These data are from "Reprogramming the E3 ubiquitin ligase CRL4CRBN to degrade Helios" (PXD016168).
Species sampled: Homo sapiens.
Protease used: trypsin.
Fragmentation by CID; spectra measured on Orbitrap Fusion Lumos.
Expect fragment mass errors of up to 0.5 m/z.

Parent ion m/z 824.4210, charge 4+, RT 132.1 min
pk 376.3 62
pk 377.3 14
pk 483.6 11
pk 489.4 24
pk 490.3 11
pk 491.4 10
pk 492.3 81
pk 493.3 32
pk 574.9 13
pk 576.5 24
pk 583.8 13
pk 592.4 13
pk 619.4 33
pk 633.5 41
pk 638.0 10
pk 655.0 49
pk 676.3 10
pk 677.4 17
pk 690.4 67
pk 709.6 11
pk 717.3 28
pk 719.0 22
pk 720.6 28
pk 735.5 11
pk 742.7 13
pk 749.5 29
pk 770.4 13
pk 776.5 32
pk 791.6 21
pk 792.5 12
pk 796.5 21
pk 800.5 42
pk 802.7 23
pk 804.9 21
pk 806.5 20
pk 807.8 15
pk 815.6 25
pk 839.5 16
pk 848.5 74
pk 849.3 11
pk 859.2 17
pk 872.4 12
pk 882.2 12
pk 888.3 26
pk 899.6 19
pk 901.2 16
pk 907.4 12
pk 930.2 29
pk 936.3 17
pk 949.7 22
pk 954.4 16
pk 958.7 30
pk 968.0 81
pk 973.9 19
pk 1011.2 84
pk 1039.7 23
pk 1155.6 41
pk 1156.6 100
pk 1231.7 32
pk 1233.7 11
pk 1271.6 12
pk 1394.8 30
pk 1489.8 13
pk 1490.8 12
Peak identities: 376.3 [y1+ +K[+229.1629]] | 489.4 [y2+ +L] | 576.5 [y3+ +S] | 633.5 [y4+ +G] | 720.6 [y5+ +S] | 638.0 [y11++] | 800.5 [y14++ +PDI] | 872.4 [y16++ +GS] | 930.2 [y17++ +D] | 958.7 [y18++ +G] | 770.4 [b5+] | 583.8 [b9++] | 619.4 [b10++ +A] | 655.0 [b11++ +A] | 690.4 [b12++ +A] | 719.0 [b13++ +G] | 776.5 [b14++ +D] | 804.9 [b15++ +G] | 848.5 [b16++ +S] | 954.4 [b18++ +PD] | 1011.2 [b19++ +I] | 1039.7 [b20++ +G] | 1231.7 [b24++] | 815.6 [y6-H2O+] | 949.7 [y18-H2O++] | 1394.8 [b28-H2O++] | 839.5 [a6+ or b16-H2O++] | 377.3 [y1+ iso1]
Candidate peptides:
  [+229.1629]-AHC[+57.0215]GDPVSLAAAGDGSPDIGPTGELSGSLK[+229.1629] - high, 99%
Chemical formula: C134[13C]8H230N36[15N]2O49S; Precursor mass error: -1.7 ppm; Matched intensity: 52%; Backbone bonds with an ion: 18 of 29; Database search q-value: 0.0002; Protein: FYVE, RhoGEF and PH domain-containing protein 3 (FGD3, Q5JSP0); Precursor neutral mass: 3293.655 Da